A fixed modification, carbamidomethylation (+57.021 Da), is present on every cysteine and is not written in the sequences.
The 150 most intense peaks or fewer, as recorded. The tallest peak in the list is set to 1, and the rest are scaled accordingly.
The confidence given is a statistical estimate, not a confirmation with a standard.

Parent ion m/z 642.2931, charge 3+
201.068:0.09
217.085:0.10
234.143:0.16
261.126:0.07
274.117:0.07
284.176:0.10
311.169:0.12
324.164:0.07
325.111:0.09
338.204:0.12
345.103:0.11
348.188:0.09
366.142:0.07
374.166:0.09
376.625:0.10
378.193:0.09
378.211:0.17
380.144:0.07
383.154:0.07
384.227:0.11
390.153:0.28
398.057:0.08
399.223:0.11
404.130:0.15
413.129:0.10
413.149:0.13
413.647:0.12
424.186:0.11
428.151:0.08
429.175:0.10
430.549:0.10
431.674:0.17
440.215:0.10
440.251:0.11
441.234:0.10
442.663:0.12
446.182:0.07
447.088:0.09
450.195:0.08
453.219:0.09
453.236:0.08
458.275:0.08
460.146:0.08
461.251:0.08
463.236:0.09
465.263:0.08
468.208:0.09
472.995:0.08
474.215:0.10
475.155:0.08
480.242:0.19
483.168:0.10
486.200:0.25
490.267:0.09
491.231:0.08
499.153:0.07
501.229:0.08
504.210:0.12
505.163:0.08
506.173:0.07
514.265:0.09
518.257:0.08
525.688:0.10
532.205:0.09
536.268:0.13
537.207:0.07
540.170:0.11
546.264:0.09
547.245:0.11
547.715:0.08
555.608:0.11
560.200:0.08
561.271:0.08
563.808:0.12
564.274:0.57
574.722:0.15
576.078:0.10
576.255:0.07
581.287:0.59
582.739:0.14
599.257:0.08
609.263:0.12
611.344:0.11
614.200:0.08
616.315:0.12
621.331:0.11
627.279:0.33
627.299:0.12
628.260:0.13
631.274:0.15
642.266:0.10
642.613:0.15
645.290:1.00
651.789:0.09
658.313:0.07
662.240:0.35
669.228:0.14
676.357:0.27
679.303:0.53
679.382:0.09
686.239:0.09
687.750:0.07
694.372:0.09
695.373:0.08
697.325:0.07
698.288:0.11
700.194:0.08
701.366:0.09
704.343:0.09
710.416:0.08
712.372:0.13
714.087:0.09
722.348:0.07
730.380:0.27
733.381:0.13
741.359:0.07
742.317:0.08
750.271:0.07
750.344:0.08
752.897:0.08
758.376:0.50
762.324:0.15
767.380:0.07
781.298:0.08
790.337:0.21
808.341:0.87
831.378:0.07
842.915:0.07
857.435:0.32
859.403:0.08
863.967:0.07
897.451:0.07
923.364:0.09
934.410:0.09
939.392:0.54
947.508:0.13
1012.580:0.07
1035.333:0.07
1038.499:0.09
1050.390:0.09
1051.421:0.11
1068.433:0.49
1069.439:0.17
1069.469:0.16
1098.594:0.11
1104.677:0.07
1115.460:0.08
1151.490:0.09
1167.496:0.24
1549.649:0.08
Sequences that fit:
  M(+15.99)GPTELLVEMEDWSGSK - near certain, 99%
PTMs: oxidation on M1
Elemental formula: C82H129N19O30S2
Error: -1.0 ppm
Bond coverage: 10 of 16
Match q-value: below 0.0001
Annotated peaks:
mz,ion
234.143,y2
274.117,a3
378.193,y4
441.234,int(PTEL)
468.208,b5-CH4SO
504.210,a5
532.205,b5
546.264,y5-H2O
547.245,y5-NH3
564.274,y5
581.287,b6-CH4SO
627.279,b6-H2O
645.290,b6
679.303,y6
694.372,b7-CH4SO
695.373,b7-CH4SO 13C
697.325,y12²⁺
730.380,a7
758.376,b7
790.337,y7-H2O
808.341,y7
857.435,b8
939.392,y8
1051.421,y9-NH3
1068.433,y9
1069.439,y9 13C
1167.496,y10

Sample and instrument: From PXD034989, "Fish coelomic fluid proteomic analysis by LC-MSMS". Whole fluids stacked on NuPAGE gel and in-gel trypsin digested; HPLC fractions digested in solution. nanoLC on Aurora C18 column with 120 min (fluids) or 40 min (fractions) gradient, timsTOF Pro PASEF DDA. Protein cleavage by trypsin. Instrument for these spectra: timsTOF Pro.